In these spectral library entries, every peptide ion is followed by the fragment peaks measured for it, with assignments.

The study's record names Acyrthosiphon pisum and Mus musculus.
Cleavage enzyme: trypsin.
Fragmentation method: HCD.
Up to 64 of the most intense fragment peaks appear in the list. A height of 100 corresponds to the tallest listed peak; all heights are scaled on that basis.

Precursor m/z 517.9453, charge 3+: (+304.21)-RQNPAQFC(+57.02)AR
698.851 = 100%,
698.350 = 75%,
849.404 = 42% y7,
175.119 = 40% y1,
697.849 = 32%,
681.314 = 25% y5,
500.287 = 25% b6^2,
120.081 = 21% imm F,
695.843 = 21%,
110.071 = 20%,
210.026 = 19%,
690.338 = 18%,
686.391 = 18% b3-NH3,
752.350 = 17% y6,
1091.506 = 17% y9,
689.838 = 16%,
388.288 = 16%,
178.053 = 15%,
553.256 = 15% y4,
305.215 = 15% tag ion,
963.448 = 13% y8,
712.348 = 12%,
653.837 = 10% b8^2,
340.931 = 10%,
136.076 = 10%,
436.257 = 9% b5^2,
158.092 = 9% y1-NH3,
112.087 = 8% imm R-NH3,
115.087 = 8%,
572.348 = 8% b2-NH3,
664.287 = 7% y5-NH3,
204.949 = 7%,
451.320 = 7%,
608.331 = 7%,
352.213 = 7% b3^2,
573.821 = 7% b7^2,
689.336 = 7%,
639.839 = 7%,
246.156 = 6% y2,
444.290 = 6%,
231.162 = 6% b1^2,
406.186 = 6% y3,
422.260 = 6%,
116.071 = 6%,
545.840 = 5%,
305.161 = 5%,
230.170 = 5%,
389.161 = 5% y3-NH3,
661.829 = 5%,
338.935 = 5%,
559.822 = 5%,
307.971 = 5%,
832.377 = 5% y7-NH3,
425.205 = 4% y7^2,
160.043 = 4%,
309.966 = 4%,
687.327 = 4%,
297.156 = 4% int PAQ,
1074.481 = 4% y9-NH3,
711.844 = 4%,
486.288 = 4%,
229.130 = 4% y2-NH3,
946.421 = 4% y8-NH3,
141.102 = 4%
Chance of being right: 99%